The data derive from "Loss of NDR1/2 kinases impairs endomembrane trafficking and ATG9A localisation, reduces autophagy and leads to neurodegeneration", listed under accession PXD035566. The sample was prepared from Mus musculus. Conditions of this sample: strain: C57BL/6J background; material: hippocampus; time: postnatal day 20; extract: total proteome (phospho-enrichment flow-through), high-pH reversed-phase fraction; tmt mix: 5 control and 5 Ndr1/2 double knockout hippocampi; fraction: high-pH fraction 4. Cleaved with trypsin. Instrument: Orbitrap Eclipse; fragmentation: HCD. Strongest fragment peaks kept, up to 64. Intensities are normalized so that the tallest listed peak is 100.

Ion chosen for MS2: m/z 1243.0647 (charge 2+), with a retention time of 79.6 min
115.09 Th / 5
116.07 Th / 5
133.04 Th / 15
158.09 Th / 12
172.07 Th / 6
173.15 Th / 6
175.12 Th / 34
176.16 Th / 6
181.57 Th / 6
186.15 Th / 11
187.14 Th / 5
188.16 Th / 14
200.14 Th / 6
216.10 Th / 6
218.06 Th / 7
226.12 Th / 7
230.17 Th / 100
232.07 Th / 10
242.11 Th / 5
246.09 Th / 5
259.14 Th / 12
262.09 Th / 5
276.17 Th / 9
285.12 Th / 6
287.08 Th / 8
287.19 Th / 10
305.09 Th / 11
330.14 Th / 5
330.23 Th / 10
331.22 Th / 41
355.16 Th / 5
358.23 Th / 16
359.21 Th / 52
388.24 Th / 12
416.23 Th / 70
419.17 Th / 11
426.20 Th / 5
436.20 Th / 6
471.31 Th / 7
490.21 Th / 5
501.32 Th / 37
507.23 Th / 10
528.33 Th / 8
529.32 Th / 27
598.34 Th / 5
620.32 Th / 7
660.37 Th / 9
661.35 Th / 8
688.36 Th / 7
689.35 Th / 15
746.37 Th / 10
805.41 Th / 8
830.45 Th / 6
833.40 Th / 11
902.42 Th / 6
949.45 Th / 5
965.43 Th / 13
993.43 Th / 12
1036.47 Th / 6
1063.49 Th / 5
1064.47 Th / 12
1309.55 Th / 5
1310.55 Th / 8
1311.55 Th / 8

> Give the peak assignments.
230.17 [tag ion]; 416.23 [b2]; 359.21 [b1]; 331.22 [a1]; 501.32 [a3]; 175.12 [y1]; 529.32 [b3]; 689.35 [b4]; 133.04 [imm C(cam)]; 965.43 [a7]; 158.09 [y1-NH3]; 1064.47 [b8]; 388.24 [a2]; 993.43 [b7]; 259.14 [y2-NH3]; 419.17 [y3-NH3]; 305.09 [int C[Carbamidomethyl]GS]; 833.40 [b6]; 507.23 [y4]; 232.07 [int C[Carbamidomethyl]A]; 746.37 [b5]; 276.17 [y2]; 1311.55 [b10+2i]; 805.41 [a6]; 661.35 [a4]; 1310.55 [b10+i]; 287.08 [int C[Carbamidomethyl]GS-H2O]; 620.32 [y5]; 218.06 [int C[Carbamidomethyl]G]; 436.20 [y3]; 1036.47 [a8]; 172.07 [int NG]; 216.10 [int NT]; 949.45 [y9]; 1309.55 [b10]; 490.21 [y4-NH3]; 262.09 [int C[Carbamidomethyl]T]; 1063.49 [y10]; 246.09 [int MN]; 330.14 [int GGNT]

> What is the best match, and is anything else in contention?
[TMT6plex]-EGIC[Carbamidomethyl]GSC[Carbamidomethyl]AMNINGGNTLAC[Carbamidomethyl]TR (99%)

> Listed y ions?
y1, y2, y3, y4, y5, y9 and y10.

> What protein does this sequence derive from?
Succinate dehydrogenase [ubiquinone] iron-sulfur subunit, mitochondrial (Sdhb, Q9CQA3), residues 97 to 117.

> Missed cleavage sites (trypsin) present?
Missed cleavages: none.

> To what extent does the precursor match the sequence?
The calculated m/z comes out at 1243.0663, for an error of -1.3 ppm.